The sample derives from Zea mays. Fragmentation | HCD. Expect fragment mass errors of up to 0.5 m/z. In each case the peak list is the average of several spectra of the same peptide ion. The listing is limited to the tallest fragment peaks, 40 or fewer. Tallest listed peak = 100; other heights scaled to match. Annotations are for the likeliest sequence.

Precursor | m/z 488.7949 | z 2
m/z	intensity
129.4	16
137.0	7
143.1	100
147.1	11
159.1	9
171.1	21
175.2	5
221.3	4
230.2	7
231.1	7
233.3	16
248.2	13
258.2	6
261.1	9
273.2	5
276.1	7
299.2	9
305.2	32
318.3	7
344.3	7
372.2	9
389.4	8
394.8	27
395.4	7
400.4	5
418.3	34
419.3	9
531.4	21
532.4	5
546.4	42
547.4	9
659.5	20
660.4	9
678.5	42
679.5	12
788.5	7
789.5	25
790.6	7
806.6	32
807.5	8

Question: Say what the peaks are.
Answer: {"147.1": "y1 +K", "248.2": "y2 +T", "305.2": "y3 +G", "418.3": "y4 +L", "531.4": "y5 +I", "678.5": "y6 +F", "806.6": "y7 +Q", "171.1": "b2 +GL", "299.2": "b3 +Q", "230.2": "y2-H2O", "400.4": "y4-H2O", "788.5": "y7-H2O", "789.5": "y7-NH3", "394.8": "y7-H2O++", "143.1": "a2", "419.3": "y4 M+1", "532.4": "y5 M+1", "679.5": "y6 M+1", "790.6": "y7-NH3 M+1", "807.5": "y7 M+1"}

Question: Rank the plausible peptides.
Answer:
  GLQFILGTK [99%]